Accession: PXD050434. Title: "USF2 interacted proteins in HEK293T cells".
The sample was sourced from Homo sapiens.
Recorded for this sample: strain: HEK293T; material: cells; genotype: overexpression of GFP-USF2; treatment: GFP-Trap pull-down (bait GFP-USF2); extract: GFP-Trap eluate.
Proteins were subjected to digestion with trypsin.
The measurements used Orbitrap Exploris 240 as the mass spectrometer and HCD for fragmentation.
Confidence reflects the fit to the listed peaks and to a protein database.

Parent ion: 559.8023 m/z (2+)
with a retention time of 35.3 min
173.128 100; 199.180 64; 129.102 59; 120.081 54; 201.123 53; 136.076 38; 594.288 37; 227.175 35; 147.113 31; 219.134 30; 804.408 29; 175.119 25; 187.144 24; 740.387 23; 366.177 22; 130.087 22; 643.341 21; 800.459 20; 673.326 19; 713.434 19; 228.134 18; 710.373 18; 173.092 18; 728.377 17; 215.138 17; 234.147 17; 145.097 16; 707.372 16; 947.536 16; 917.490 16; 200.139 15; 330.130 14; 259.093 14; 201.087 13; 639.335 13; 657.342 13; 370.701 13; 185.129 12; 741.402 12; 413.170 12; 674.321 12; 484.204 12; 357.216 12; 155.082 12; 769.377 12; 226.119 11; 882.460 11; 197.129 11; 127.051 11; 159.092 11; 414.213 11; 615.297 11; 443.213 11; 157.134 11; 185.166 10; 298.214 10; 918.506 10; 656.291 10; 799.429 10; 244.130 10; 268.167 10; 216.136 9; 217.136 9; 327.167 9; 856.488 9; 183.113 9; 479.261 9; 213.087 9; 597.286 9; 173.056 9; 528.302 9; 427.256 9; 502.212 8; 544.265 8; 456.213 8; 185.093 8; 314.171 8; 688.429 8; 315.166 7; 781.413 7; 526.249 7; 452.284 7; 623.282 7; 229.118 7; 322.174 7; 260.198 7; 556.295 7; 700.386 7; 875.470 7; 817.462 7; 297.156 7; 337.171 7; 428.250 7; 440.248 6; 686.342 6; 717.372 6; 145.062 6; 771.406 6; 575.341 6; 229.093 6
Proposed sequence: LLAEETAATIS (secure)
Chemical formula: C48H83N11O19
Mass error: +3.0 ppm
Share of listed intensity explained: 20%
Backbone bonds with an ion: 8 of 10
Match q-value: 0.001
Organism: Homo sapiens
Neutral mass: 1117.590 Da
Peptide ends: one end was not made by the enzyme
Matched peaks: [(219.134, "y2 +IS"), (227.175, "b2 +LL"), (298.214, "b3 +A"), (427.256, "b4 +E"), (556.295, "b5 +E"), (657.342, "b6 +T"), (728.377, "b7 +A"), (799.429, "b8 +A"), (201.123, "y2-18"), (639.335, "b6-18"), (710.373, "b7-18"), (781.413, "b8-18"), (882.460, "b9-18"), (199.180, "a2"), (528.302, "a5"), (700.386, "a7")]